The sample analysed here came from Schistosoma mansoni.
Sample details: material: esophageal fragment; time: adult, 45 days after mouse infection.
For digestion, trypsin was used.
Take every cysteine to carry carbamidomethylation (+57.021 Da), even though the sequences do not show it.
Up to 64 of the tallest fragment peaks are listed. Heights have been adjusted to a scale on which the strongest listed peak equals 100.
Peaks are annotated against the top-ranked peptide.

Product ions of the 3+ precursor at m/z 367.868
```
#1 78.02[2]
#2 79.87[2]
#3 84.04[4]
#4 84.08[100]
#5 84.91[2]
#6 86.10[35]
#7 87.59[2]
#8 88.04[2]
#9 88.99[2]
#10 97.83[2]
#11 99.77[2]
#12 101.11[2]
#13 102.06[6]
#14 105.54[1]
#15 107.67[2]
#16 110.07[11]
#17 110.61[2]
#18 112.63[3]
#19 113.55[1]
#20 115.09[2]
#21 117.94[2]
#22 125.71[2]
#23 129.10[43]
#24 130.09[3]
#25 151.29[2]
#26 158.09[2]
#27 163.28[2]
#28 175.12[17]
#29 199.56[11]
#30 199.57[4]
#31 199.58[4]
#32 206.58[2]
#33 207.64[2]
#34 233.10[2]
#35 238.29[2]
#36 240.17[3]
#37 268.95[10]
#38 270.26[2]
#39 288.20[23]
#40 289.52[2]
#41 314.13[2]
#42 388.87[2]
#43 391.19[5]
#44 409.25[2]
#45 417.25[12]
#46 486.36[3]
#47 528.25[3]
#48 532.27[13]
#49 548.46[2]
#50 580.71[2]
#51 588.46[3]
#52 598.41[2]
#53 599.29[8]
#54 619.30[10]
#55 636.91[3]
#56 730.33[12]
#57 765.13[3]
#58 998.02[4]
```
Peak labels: 175.12: y1, 288.20: y2, 417.25: y3, 532.27: y4, 619.30: y5, 129.10: b2++, 158.09: y1-NH3, 730.33: y6-H2O, 240.17: b2-NH3, 101.11: a1, 314.13: int. PES, 84.04: E-H2O immonium, 84.08: K-NH3 immonium, 86.10: L/I immonium, 88.04: D immonium, 102.06: E immonium
Best candidate: KKPESDELR, very strong
Modifications: none; Chemical formula: C46H80N14O17; Bond coverage: 6 of 8; Species: Schistosoma mansoni; Measured neutral mass: 1100.582 Da; Residues the ladder does not order: P3-E4